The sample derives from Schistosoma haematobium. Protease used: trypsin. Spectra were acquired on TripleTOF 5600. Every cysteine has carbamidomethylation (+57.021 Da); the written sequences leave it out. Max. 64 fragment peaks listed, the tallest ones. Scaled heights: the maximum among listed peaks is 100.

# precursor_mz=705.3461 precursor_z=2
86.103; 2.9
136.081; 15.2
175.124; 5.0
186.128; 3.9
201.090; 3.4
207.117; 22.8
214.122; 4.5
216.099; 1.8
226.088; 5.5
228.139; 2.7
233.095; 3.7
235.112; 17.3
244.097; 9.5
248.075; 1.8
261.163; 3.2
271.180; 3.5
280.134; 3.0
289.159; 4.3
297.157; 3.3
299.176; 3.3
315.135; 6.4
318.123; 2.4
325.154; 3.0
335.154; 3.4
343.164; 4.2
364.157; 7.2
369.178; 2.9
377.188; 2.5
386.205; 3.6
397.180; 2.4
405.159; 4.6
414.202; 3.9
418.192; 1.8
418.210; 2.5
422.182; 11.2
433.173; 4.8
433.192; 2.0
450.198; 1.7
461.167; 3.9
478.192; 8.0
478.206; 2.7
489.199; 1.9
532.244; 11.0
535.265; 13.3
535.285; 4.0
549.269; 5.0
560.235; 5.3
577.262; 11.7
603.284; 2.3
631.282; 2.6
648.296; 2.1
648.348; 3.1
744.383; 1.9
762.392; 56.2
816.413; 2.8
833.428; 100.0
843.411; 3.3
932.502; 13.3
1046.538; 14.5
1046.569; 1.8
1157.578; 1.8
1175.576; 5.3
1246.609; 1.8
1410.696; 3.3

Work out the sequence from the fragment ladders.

The 2+ precursor at m/z 705.3461 corresponds to a neutral mass of 1408.678 Da.

y series from the C-terminal end, starting value H2O + H+ (19.018):
y2 335.154: +316.136 = perhaps C(+57.02) + R (order unknown)
y3 422.182: +87.028 = S
y4 535.265: +113.083 = L/I
y5 648.348: +113.083 = L/I
y? 762.392: +114.044 = perhaps N, or G + G
y? 833.428: +71.036 = A
y? 932.502: +99.074 = V
y? 1046.538: +114.036 = N
y? 1175.576: +129.038 = E
y? 1246.609: +71.033 = A
Last y ion to MH+: 163.08 = Y

b ions in order from the N-terminus, measured from a proton (1.007):
b2 235.112: +234.105 = perhaps A + Y, or F + S, or H + P (order unknown)
b4 478.192: +243.080 = perhaps D + Q, or E + N (order unknown)
b5 577.262: +99.070 = V
b6 648.296: +71.034 = A

That gives YAENVA[gap 114.044]LLS[gap 316.136]; these steps do not settle the rest. I and L are not distinguished.

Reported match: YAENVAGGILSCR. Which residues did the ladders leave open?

114.044: GG, 114.043 by calculation
316.136: C(+57.02)R, 316.132 by calculation
Its calculated mass is 1408.677 Da, and the precursor gives 1408.678.

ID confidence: 0.99
Ion assignments: 207.117 [a2], 235.112 [b2], 318.123 [y2-NH3], 335.154 [y2], 405.159 [y3-NH3], 414.202 [int AENV], 422.182 [y3], 450.198 [a4], 461.167 [b4-NH3], 478.192 [b4], 535.265 [y4], 549.269 [a5], 560.235 [b5-NH3], 577.262 [b5], 631.282 [b6-NH3], 648.296 [b6], 648.348 [y5], 744.383 [y7-H2O], 762.392 [y7], 816.413 [y8-NH3], 833.428 [y8], 932.502 [y9], 1046.538 [y10], 1157.578 [y11-H2O], 1175.576 [y11], 1246.609 [y12]